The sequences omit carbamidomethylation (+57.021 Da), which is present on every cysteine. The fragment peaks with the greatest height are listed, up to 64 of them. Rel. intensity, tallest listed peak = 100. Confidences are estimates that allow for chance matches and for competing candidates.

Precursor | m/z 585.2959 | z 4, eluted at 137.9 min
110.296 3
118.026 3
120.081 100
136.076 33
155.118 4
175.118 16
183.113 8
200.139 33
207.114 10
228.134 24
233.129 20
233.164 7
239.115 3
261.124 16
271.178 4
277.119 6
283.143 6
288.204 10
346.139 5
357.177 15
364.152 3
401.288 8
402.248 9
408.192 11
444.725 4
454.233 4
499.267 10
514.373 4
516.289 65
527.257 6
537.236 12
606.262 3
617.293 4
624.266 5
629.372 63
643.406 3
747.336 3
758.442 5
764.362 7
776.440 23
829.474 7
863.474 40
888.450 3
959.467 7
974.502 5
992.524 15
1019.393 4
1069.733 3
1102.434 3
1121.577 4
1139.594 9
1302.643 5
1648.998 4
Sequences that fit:
1. STRTHNLEPYFESFINNLR | confident, 99%
Mass error: +1.8 ppm; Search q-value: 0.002; Source protein: Keratin, type II cytoskeletal 1 (KRT1, P04264); Location: 221-239; Organism: Homo sapiens; Peptide ends: one end was not made by the enzyme
Assigned peaks:
imm. F 120.08
imm. Y 136.08
y1 175.12
int. NL-CO 200.14
int. NL 228.13
int. PY-CO 233.13
int. TH 239.12
int. PY 261.12
y2-NH3 271.18
int. FE 277.12
b5-H2O++ 283.14
y2 288.20
int. FES-H2O 346.14
int. NLE 357.18
int. FES 364.15
y3 402.25
int. PYF 408.19
int. NLEP 454.23
y4-NH3 499.27
y4 516.29
int. EPYF 537.24
int. PYFES 624.27
y5 629.37
y6 776.44
y7 863.47
y8-H2O 974.50
y8 992.52
y9-H2O 1121.58
y9 1139.59
y10 1302.64

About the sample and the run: Sampled organism(s): Homo sapiens. Sample conditions: material: urine; method: Orbitrap Exploris 480, FAIMS 3 compensation voltages, 180 min gradient. Proteolytic enzyme: trypsin. Spectra were acquired by HCD fragmentation.